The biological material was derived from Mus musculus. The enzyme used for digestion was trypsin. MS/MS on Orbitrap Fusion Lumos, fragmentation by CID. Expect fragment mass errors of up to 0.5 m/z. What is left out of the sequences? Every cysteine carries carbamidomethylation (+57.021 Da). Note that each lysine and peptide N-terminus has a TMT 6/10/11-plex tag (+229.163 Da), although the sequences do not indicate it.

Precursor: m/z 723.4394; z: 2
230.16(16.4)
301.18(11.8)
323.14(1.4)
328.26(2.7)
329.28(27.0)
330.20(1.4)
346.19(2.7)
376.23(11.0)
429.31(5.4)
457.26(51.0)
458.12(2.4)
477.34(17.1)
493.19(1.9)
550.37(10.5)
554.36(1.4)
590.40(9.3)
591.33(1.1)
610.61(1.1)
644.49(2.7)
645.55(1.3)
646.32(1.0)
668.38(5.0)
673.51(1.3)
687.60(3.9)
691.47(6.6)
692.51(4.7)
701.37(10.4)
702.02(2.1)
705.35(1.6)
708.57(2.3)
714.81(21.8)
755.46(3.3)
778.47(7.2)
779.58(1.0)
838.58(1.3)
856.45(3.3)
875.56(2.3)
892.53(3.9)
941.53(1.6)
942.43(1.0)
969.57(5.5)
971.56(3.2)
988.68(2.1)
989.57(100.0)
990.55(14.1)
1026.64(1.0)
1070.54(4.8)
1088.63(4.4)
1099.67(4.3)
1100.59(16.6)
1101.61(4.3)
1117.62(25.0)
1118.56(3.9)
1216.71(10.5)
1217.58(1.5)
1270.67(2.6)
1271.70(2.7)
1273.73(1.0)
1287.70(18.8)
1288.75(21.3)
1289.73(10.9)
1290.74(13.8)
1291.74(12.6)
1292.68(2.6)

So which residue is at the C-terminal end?
Lysine, i.e. K.

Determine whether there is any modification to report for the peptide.
No, none.

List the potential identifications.
VQPNSTLTK
Conf.: 99%
Not ruled out: none

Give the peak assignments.
mz,ion
989.57,y7
457.26,b2
329.28,b1
1117.62,y8
477.34,y2
1100.59,y8-NH3
990.55,y7 13C
301.18,a1
376.23,y1
550.37,y8-H2O²⁺
590.40,y3
778.47,y5
691.47,y4
969.57,b7
429.31,a2
668.38,b4
1070.54,b8
1099.67,y8-H2O
1101.61,y8-NH3 13C
1118.56,y8 13C
892.53,y6
856.45,b6
755.46,b5
971.56,y7-H2O
346.19,y4²⁺
458.12,b2 13C
875.56,y6-NH3
554.36,b3
591.33,y3 13C
779.58,y5 13C

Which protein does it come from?
S-arrestin (Sag, P20443), residues 269 to 277.

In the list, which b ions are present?
b1, b2, b3, b4, b5, b6, b7 and b8.

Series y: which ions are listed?
y1, y2, y3, y4, y5, y6, y7 and y8.